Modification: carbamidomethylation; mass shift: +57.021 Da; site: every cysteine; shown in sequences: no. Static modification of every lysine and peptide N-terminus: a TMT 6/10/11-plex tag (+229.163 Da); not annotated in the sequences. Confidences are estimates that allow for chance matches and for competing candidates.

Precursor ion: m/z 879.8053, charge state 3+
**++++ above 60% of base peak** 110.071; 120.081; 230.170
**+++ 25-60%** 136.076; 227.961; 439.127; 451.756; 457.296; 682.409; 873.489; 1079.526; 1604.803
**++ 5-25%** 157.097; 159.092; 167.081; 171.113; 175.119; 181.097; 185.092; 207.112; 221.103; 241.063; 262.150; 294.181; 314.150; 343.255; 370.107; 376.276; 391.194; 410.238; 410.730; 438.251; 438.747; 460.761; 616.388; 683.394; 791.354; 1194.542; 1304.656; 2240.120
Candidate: INPQHTIPTLVDNGFALWESR
Posterior probability: 95%
PTMs: only the fixed ones; Precursor mass error: +1.0 ppm; Intensity explained: 55%; Backbone bonds with an ion: 11 of 20; Order not shown by the fragments: P3-Q4, P8-V11, N13-W18
Fragment matches: 110.07 (imm. H), 120.08 (imm. F), 159.09 (imm. W), 175.12 (y1), 230.17 (intact tag), 262.15 (y2), 343.26 (b1), 391.19 (y3), 410.24 (b5²⁺), 451.76 (b6-H2O²⁺), 457.30 (b2), 460.76 (b6²⁺), 682.41 (b4), 1079.53 (y9), 1194.54 (y10), 1604.80 (y14)

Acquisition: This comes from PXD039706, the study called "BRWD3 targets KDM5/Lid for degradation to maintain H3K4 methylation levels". The sample derives from Drosophila melanogaster. Sample details: material: embryos; time: 18-24 h after egg laying; extract: anti-HA immunoprecipitation; mixed conditions: BRWD3-HA IP and Oregon-R control IP, 3 replicates each. The protease used was trypsin. Precursors were fragmented using HCD; instrument: Orbitrap Fusion.